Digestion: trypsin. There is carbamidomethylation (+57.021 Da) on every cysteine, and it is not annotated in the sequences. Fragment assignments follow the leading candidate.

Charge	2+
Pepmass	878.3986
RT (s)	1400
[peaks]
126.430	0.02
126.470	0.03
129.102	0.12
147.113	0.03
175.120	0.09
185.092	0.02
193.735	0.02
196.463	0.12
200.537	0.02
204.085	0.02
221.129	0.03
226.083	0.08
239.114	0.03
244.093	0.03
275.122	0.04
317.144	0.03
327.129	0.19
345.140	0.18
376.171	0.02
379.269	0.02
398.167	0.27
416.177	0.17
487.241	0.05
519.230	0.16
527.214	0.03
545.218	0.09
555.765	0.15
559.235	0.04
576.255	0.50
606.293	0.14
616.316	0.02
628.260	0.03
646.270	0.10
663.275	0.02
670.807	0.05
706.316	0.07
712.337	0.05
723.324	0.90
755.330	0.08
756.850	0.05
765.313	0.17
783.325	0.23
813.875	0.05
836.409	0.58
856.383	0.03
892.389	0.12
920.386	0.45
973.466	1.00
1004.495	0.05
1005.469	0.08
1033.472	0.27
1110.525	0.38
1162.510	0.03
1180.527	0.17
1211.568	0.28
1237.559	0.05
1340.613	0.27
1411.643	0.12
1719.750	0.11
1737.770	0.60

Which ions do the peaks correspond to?
175.120 = y_1 | 519.230 = y_4 | 576.255 = y_5 | 723.324 = y_6 | 836.409 = y_7 | 973.466 = y_8 | 487.241 = y_8 2+ | 1110.525 = y_9 | 555.765 = y_9 2+ | 1211.568 = y_10 | 606.293 = y_10 2+ | 1340.613 = y_11 | 670.807 = y_11 2+ | 1411.643 = y_12 | 756.850 = y_13 2+ | 813.875 = y_14 2+ | 244.093 = b_2 | 345.140 = b_3 | 416.177 = b_4 | 545.218 = b_5 | 646.270 = b_6 | 783.325 = b_7 | 920.386 = b_8 | 1033.472 = b_9 | 1180.527 = b_10 | 1237.559 = b_11 | 559.235 = y_5-NH3 | 226.083 = b_2-H2O | 327.129 = b_3-H2O | 398.167 = b_4-H2O | 527.214 = b_5-H2O | 628.260 = b_6-H2O | 765.313 = b_7-H2O | 1162.510 = b_10-H2O | 317.144 = a_3 | 755.330 = a_7 | 892.389 = a_8 | 1005.469 = a_9 | 185.092 = int(PS) | 239.114 = int(TH) | 376.171 = int(THH)

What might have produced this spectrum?
[Acetyl]-SNTAETHHIFGPSCR, probability 99%

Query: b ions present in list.
b2, b3, b4, b5, b6, b7, b8, b9, b10 and b11.